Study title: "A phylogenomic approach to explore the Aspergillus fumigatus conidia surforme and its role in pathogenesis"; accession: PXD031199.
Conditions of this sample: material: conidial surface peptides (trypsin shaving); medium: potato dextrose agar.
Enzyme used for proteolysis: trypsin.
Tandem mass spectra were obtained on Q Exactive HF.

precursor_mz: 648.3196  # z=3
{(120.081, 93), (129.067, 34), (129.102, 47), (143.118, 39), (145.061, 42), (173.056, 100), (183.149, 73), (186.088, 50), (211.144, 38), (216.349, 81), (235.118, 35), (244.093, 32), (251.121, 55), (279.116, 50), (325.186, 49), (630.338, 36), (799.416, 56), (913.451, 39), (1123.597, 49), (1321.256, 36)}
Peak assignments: [(120.081, "Imm-F"), (129.102, "y1-H2O"), (145.061, "a2"), (173.056, "b2"), (186.088, "internal GAG"), (244.093, "b3"), (325.186, "internal PLN"), (630.338, "internal PLNPHA"), (799.416, "y7"), (913.451, "y8"), (1123.597, "y10")]
Plausible peptides:
  DGAGQMFIPLNPHAYSPK, 90%
PTMs: none | Precursor mass error: -1.9 ppm | Share of listed intensity explained: 57% | Cleavages seen: 5 of 17 | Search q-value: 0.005 | Measured neutral mass: 1941.937 Da | Stretches of unproven order: D1-G2, G4-I8, P9-L10, P12-K18